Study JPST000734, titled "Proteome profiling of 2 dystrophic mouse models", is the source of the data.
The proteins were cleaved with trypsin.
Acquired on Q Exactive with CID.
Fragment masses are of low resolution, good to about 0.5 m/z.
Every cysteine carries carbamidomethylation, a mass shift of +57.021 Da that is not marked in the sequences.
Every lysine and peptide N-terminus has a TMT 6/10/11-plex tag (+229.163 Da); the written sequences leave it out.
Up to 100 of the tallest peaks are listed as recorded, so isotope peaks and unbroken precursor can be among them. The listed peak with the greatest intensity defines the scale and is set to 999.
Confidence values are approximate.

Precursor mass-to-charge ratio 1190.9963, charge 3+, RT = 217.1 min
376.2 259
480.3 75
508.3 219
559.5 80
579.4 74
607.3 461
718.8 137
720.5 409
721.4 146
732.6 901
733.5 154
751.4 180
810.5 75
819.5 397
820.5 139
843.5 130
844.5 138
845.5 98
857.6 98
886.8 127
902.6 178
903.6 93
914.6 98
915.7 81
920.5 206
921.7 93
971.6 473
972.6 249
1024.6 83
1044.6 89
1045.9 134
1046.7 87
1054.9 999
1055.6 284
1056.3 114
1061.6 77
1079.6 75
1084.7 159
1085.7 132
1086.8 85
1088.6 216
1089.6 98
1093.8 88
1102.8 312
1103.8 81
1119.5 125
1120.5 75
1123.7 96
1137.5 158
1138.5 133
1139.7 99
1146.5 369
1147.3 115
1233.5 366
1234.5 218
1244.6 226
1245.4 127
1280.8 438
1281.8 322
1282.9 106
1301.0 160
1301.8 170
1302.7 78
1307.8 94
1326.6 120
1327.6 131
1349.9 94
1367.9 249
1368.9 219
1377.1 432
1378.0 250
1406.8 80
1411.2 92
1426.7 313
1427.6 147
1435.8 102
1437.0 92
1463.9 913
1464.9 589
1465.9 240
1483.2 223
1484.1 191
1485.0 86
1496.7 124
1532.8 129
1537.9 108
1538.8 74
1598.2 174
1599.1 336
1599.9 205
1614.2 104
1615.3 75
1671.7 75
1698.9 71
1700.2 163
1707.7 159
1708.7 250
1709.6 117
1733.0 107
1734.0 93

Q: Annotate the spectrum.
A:
ion	m/z
y4+	751.4
y5+ +Y	914.6
y6+ +G	971.6
y7+ +I	1084.7
y9+ +PV	1280.8
y10+ +S	1367.9
y11+ +E	1496.7
y13+ +TT	1698.9
y17++	1054.9
y18++ +K	1233.5
y19++ +W	1326.6
y20++ +T	1377.1
y21++ +V	1426.7
y22++ +I	1483.2
y24++ +YV	1614.2
b2+ +DY	508.3
b3+ +V	607.3
b4+ +I	720.5
b5+ +V	819.5
b6+ +T	920.5
b8+ +WK	1463.9
b8++	732.6
b11++ +PPN	886.8
b15++	1102.8
b16++ +S	1146.5
b18++ +PV	1244.6
b19++ +I	1301.0
b6-H2O+	902.6
b7-H2O+	1088.6
b15-H2O++	1093.8
a2+	480.3
a3+	579.4
y1+ or y4++	376.2
b4+ 13C	721.4
b5+ 13C	820.5
b6-H2O+ 13C	903.6
b6+ 13C	921.7
y6+ 13C	972.6
y7+ 13C	1085.7
b7-H2O+ 13C	1089.6
y9+ 13C	1281.8
y10+ 13C	1368.9
b8+ 13C	1464.9

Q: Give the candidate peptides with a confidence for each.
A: DYVIVTWKPPNTTTESPVIGYFIDK (confidence 0.99)

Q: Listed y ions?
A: y4, y5, y6, y7, y9, y10, y11, y13, y17, y18, y19, y20, y21, y22 and y24.

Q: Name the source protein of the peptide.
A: Myomesin 2 (Myom2, Q14BI5), residues 397 to 421.

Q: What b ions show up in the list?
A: b2, b3, b4, b5, b6, b8, b11, b15, b16, b18 and b19.